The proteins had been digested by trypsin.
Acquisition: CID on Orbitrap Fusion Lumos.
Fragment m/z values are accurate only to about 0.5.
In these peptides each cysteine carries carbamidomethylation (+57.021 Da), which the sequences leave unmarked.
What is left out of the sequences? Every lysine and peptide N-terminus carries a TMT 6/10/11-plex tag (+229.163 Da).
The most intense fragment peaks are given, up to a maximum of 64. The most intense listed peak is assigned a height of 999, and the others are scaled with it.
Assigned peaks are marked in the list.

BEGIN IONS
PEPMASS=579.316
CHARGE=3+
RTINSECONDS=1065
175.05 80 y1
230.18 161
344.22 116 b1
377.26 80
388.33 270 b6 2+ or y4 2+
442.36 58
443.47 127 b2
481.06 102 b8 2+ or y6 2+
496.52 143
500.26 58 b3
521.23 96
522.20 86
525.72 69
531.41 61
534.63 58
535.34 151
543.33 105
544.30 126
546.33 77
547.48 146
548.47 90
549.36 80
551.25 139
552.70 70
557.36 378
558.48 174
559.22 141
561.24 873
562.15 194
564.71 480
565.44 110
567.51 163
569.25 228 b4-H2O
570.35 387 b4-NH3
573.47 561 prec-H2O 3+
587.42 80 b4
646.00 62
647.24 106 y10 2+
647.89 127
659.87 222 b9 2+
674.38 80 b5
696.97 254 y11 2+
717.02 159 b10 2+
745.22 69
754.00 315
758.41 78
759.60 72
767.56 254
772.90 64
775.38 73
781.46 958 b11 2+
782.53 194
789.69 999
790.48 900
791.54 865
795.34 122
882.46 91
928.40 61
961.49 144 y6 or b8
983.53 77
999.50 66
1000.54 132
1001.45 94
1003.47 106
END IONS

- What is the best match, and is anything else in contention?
  NVGSSTGEKNER
Confidence: 99%

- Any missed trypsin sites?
  Yes; the enzyme missed 1, after K9.